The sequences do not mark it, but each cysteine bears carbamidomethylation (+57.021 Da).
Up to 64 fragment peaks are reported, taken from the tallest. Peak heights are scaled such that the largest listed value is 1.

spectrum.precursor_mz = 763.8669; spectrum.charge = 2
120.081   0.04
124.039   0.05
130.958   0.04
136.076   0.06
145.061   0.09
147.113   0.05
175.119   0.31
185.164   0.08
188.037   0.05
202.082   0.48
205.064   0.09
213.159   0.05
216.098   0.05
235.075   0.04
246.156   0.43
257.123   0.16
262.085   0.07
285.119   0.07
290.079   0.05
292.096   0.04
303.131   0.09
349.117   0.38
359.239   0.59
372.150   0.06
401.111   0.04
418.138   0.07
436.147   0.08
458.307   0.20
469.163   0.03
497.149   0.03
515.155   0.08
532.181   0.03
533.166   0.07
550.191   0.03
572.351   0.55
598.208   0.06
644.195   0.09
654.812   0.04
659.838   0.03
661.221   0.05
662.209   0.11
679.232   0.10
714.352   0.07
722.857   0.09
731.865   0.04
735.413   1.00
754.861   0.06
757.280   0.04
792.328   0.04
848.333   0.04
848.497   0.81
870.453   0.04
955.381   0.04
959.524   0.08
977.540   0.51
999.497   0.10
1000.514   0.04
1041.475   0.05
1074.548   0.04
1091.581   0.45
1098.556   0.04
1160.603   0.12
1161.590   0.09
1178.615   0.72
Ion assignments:
136.076 → imm Y
145.061 → b2
175.119 → y1
185.164 → internal VL-CO
202.082 → b3
205.064 → internal GM[+15.9949]
213.159 → internal VL
235.075 → internal M[+15.9949]S
246.156 → y2
262.085 → internal GGM[+15.9949]
285.119 → b4-CH4SO
292.096 → internal GM[+15.9949]S
349.117 → b4
359.239 → y3
372.150 → b5-CH4SO
418.138 → b5-H2O
436.147 → b5
458.307 → y4
532.181 → b6-H2O
533.166 → b6-NH3
550.191 → b6
572.351 → y5
654.812 → y11-NH3^2
661.221 → b7-H2O
662.209 → b7-NH3
679.232 → b7
731.865 → precursor-CH4SO^2
735.413 → y6
754.861 → precursor-H2O^2
848.497 → y7
955.381 → b9
959.524 → y8-H2O
977.540 → y8
1074.548 → y9-NH3
1091.581 → y9
1160.603 → y10-H2O
1161.590 → y10-NH3
1178.615 → y10
Interpretation: SGGM[+15.9949]SNELYNVLAR, firm
Mods: oxidation on M4; Mass error: -0.2 ppm; Share of listed intensity explained: 85%; Backbone bonds with an ion: 12 of 13; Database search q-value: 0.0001; Measured neutral mass: 1525.719 Da; Residues whose order the peaks leave open: S1-G2

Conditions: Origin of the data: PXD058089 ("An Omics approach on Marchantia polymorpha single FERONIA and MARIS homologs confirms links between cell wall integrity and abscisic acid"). The biological material was derived from Marchantia polymorpha. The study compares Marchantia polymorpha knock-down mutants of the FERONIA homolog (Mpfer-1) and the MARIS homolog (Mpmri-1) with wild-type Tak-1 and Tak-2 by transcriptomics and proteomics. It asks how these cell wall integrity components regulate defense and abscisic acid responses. Recorded for this sample: run type: fraction series; material: thallus with rhizoids; pooled conditions: Tak-1, Tak-2, Mpfer-1, Mpmri-1; extract: strong cation exchange fractionation; fraction: SCX fraction 5. Proteins were proteolysed with trypsin. The instrument was Q Exactive Plus, and the fragmentation method was HCD.